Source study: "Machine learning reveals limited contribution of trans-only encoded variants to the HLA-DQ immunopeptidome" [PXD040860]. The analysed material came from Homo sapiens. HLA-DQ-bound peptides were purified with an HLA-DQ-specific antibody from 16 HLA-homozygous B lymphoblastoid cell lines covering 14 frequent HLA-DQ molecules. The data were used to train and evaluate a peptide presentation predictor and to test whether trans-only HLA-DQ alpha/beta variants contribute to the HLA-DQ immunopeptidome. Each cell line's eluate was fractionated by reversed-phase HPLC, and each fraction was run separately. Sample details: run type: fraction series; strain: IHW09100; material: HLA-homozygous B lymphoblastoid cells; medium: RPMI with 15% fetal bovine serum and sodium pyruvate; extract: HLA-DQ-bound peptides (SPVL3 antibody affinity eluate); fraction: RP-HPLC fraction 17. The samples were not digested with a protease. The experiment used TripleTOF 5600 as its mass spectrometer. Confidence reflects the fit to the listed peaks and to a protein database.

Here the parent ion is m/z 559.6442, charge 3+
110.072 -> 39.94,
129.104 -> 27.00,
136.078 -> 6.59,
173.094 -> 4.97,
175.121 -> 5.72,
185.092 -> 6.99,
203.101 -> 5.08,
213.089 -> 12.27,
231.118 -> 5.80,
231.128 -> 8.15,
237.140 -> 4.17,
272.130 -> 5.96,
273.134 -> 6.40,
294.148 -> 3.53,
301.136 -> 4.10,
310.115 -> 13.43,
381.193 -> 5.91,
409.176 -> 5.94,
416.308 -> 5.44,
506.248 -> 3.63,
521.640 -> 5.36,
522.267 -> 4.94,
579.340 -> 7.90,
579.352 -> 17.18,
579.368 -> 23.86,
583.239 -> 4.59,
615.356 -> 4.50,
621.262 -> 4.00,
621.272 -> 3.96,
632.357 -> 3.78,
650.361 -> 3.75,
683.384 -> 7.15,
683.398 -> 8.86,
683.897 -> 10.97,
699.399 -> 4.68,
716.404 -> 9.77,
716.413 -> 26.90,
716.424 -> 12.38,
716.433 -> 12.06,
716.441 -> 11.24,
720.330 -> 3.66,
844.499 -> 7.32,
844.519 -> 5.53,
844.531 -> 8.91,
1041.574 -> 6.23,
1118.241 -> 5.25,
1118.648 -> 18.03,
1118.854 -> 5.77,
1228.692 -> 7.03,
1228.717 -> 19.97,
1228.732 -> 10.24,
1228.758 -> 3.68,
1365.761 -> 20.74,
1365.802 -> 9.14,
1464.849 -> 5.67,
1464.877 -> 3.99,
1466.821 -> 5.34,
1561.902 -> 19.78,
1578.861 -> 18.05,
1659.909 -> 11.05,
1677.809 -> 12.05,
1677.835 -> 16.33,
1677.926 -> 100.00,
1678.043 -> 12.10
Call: DPVHGDVIKHYKIR [99%]
Modified residues: none
Chemical formula: C76H121N23O20
Precursor error: -3.0 ppm
Intensity explained: 32%
Backbone bonds with an ion: 10 of 13
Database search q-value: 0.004
From protein: Tyrosine-protein kinase Lyn (LYN, P07948)
Residues: 173-186
Protein's organism: Homo sapiens
Neutral mass: 1675.911 Da
Ions assigned:
175.121: y1
579.368: y4
716.424: y5
844.519: y6
1228.717: y10
1365.761: y11
683.398: y11^2
1464.849: y12
1561.902: y13
213.089: b2
621.262: b6
720.330: b7
699.399: y5-17
294.148: b3-18
185.092: a2
310.115: HGD internal
110.072: Imm-H
136.078: Imm-Y
683.897: y11^2 isotope